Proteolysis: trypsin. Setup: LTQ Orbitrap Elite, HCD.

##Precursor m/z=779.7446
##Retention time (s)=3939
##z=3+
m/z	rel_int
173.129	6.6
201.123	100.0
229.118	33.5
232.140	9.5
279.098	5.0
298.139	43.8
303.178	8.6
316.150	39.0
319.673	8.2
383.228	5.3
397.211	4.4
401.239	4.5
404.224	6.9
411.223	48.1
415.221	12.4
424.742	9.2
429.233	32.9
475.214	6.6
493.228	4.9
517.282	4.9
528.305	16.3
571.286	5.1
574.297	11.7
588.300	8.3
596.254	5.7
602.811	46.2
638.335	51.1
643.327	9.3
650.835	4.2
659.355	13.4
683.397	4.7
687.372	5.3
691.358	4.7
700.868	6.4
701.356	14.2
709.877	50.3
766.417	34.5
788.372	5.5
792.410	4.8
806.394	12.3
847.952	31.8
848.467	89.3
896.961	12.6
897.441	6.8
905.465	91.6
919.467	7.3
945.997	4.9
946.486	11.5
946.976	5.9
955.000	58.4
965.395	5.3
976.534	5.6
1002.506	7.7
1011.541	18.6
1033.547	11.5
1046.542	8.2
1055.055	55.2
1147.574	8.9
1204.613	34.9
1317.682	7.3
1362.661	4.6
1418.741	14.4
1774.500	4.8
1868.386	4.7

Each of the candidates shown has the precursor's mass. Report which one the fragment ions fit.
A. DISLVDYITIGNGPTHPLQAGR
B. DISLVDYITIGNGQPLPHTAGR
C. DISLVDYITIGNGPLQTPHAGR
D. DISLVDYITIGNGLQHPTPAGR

Select B (DISLVDYITIGNGQPLPHTAGR). Tally of matched b and y ions: 27 for A, 31 for B, 28 for C and 26 for D.

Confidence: 99%
Peak annotations: [(201.123, "a2"), (229.118, "b2"), (232.140, "y2"), (279.098, "DY internal"), (298.139, "b3-H2O"), (303.178, "y3"), (316.150, "b3"), (319.673, "y6++"), (401.239, "a4"), (404.224, "y4"), (411.223, "b4-H2O"), (415.221, "SLVD internal"), (424.742, "y8++"), (429.233, "b4"), (493.228, "DYIT internal"), (517.282, "y10++"), (528.305, "b5"), (574.297, "y11++"), (602.811, "y12++"), (638.335, "y6"), (643.327, "b6"), (650.835, "y13-NH3++"), (659.355, "y13++"), (700.868, "y14-H2O++"), (701.356, "y14-NH3++"), (709.877, "y14++"), (766.417, "y15++"), (788.372, "b7-H2O"), (806.394, "b7"), (847.952, "y16++"), (848.467, "y8"), (896.961, "y17-NH3++"), (905.465, "y17++"), (919.467, "b8"), (945.997, "y18-H2O++"), (946.486, "y18-NH3++"), (955.000, "y18++"), (976.534, "y9"), (1002.506, "b9-H2O"), (1011.541, "y19++"), (1033.547, "y10"), (1046.542, "y20-NH3++"), (1055.055, "y20++"), (1147.574, "y11"), (1204.613, "y12"), (1317.682, "y13"), (1418.741, "y14")]